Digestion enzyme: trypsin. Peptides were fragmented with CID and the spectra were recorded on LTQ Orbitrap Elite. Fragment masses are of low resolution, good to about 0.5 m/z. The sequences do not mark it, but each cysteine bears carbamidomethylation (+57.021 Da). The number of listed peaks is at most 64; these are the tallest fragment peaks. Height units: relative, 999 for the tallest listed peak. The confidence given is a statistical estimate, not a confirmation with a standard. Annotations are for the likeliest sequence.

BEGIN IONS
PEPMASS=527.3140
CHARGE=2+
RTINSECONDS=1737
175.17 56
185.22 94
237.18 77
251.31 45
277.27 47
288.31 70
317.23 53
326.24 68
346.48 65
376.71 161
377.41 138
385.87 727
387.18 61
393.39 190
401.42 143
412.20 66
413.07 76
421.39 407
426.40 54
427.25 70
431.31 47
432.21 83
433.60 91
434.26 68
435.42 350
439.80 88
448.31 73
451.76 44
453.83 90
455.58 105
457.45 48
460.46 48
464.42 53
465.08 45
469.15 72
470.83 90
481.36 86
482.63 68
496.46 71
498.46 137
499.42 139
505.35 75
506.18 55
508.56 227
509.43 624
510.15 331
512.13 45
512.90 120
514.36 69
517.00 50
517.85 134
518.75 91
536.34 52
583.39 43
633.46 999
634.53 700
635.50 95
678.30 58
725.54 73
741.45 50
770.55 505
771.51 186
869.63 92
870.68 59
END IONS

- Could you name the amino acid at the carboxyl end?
  Residue: arginine (R).

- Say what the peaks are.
  175.17 -> y1+, 185.22 -> b2+, 288.31 -> y2+, 385.87 -> y6++, 393.39 -> a4+, 421.39 -> b4+, 435.42 -> y7++, 470.83 -> y8++, 536.34 -> y4+, 633.46 -> y5+, 770.55 -> y6+, 771.51 -> y6+ isotope, 869.63 -> y7+, 870.68 -> y7+ isotope

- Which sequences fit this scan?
  LAVHPFTIR
How sure: 0.99

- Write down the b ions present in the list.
  b2 and b4.